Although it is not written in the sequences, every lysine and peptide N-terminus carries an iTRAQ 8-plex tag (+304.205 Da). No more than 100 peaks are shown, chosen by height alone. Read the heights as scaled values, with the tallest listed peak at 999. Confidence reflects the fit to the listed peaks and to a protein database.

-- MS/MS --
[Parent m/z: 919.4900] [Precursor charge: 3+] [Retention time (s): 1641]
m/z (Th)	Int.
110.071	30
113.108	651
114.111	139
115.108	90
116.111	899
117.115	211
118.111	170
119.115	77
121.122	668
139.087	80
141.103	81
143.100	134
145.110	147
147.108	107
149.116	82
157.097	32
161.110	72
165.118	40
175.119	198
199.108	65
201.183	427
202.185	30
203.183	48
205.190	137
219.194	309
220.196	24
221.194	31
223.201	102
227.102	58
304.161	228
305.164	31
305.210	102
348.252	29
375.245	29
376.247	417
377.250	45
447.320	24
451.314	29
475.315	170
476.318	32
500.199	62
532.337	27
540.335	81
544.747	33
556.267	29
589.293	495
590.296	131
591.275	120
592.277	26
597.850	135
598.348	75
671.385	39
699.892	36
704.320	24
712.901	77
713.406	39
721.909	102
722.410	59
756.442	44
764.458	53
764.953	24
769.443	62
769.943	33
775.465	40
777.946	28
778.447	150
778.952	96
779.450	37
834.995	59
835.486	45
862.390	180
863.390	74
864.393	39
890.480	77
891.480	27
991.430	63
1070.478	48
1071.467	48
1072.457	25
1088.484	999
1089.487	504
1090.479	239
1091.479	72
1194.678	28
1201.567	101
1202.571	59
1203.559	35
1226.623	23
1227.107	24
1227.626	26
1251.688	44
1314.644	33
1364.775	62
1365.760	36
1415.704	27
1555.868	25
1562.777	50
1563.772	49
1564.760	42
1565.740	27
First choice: AVGKDDFTLIPEGTNGVEER isolated at M+1
Assignment confidence: very likely, 90%
Formula: C106[13C]14H195N31[15N]2O40 | Share of listed intensity explained: 51% | Backbone bonds with an ion: 12 of 19 | Precursor neutral mass: 2755.448 Da (M+1 peak) | Residues the ladder does not order: K4-D5, P11-N15, G16-E18
Peak annotations: reporter ion = 113.108; reporter ion = 114.111; reporter ion = 115.108; reporter ion = 116.111; reporter ion = 117.115; reporter ion = 118.111; reporter ion = 119.115; reporter ion = 121.122; y1 = 175.119; y2 = 304.161; y2 isotope = 305.164; tag ion = 305.210; a1 = 348.252; b1 = 376.247; b1 isotope = 377.250; a2 = 447.320; b2 = 475.315; b2 isotope = 476.318; b3 = 532.337; b5++ = 540.335; y5 = 589.293; y5 isotope = 590.296; b6++ = 597.850; b6++ isotope = 598.348; b7++ = 671.385; b8-H2O++ = 712.901; b8-H2O++ isotope = 713.406; b8++ = 721.909; b8++ isotope = 722.410; b9-H2O++ = 769.443; b9-H2O++ isotope = 769.943; b9++ = 778.447; b9++ isotope = 778.952; b9++ 2nd isotope = 779.450; b10++ = 834.995; y10-NH3 = 1070.478; b6 = 1194.678; b9 = 1555.868

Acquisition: The analysed material came from Acanthochromis polyacanthus. Sample details: material: whole brain; time: juvenile, 5 weeks old; extract: protein, tryptic peptides, SCX fractionated; mixed channels: control and elevated CO2 (short-term, long-term, inter-generational) for sensitive and tolerant parental phenotypes. Proteins were proteolysed with trypsin. The experiment used Q Exactive HF as its mass spectrometer.